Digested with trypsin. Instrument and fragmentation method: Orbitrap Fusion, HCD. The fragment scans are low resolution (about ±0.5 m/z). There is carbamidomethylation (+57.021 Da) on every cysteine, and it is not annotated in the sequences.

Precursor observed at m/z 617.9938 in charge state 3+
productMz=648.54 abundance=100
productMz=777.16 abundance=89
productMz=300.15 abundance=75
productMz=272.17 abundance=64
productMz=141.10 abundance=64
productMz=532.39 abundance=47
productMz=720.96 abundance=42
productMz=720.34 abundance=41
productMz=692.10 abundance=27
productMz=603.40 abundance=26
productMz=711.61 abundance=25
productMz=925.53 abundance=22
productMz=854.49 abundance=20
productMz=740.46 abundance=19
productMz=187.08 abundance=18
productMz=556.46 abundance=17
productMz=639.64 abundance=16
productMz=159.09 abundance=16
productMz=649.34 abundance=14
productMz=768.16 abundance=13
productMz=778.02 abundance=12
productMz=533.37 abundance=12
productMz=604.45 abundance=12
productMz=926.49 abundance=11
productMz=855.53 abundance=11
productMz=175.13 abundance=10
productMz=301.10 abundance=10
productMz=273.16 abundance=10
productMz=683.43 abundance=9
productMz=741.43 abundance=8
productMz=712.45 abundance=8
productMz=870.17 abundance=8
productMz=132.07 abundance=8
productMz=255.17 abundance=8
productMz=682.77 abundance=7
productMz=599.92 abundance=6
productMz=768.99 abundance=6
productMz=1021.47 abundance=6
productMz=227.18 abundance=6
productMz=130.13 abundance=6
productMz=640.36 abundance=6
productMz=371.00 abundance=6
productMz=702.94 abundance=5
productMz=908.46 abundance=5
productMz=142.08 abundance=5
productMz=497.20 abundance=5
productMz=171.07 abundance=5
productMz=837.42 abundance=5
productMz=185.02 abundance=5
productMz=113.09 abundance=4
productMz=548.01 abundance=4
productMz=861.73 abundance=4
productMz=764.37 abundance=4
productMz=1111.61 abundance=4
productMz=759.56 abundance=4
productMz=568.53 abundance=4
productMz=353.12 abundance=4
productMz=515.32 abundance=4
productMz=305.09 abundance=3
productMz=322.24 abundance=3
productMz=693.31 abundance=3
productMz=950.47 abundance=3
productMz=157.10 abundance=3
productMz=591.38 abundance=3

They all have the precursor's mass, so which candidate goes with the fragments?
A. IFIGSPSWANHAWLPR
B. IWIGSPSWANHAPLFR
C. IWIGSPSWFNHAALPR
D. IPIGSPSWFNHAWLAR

It's B: IWIGSPSWANHAPLFR. The matched b and y ions number 4 for A, 17 for B, 14 for C and 4 for D.

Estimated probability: 0.99
Peak identities: 648.54 y11^2+, 777.16 y14^2+, 300.15 b2, 272.17 a2, 532.39 y4, 720.34 y13^2+, 692.10 y12^2+, 603.40 y5, 711.61 y13-18^2+, 925.53 y8, 854.49 y7, 740.46 y6, 556.46 y9^2+, 159.09 imm W, 768.16 y14-18^2+, 533.37 y4 13C, 604.45 y5 13C, 926.49 y8 13C, 855.53 y7 13C, 175.13 y1, 741.43 b7, 870.17 y15^2+, 599.92 y10^2+, 908.46 y8-17, 837.42 y7-17, 1111.61 y9, 515.32 y4-17, 322.24 y2, 157.10 y1-18